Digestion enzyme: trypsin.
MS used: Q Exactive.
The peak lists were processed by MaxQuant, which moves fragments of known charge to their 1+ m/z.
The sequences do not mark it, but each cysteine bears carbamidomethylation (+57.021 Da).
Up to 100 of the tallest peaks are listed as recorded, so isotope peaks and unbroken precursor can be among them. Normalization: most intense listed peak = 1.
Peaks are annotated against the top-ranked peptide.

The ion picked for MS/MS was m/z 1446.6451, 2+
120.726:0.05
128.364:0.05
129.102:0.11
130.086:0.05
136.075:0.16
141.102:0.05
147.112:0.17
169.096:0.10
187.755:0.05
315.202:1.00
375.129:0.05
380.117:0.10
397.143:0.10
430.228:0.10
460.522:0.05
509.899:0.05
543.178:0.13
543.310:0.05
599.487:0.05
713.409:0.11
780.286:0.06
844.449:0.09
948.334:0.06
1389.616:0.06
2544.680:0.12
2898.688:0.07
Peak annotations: 147.112 [y1 +K] | 315.202 [y3 +PA] | 430.228 [y4 +D] | 543.310 [y5 +L] | 713.409 [y7 +GI] | 844.449 [y8 +M] | 1389.616 [y26++] | 129.102 [y1-H2O] | 130.086 [y1-NH3] | 397.143 [b5-NH3] | 780.286 [b8-NH3] | 141.102 [int. PA-CO] | 169.096 [int. PA] | 136.075 [imm(Y)]
Best match: GGQGNYGYNAATGEYGDMLEMGILDPAK
Confidence: fairly high
Modifications: none
Calculated mass: 2891.2742 Da
Matched intensity: 73%
Bonds covered: 7 of 27
Observed mass: 2891.276 Da
Residues the ladder does not order: Q3-E20, G22-I23, P26-A27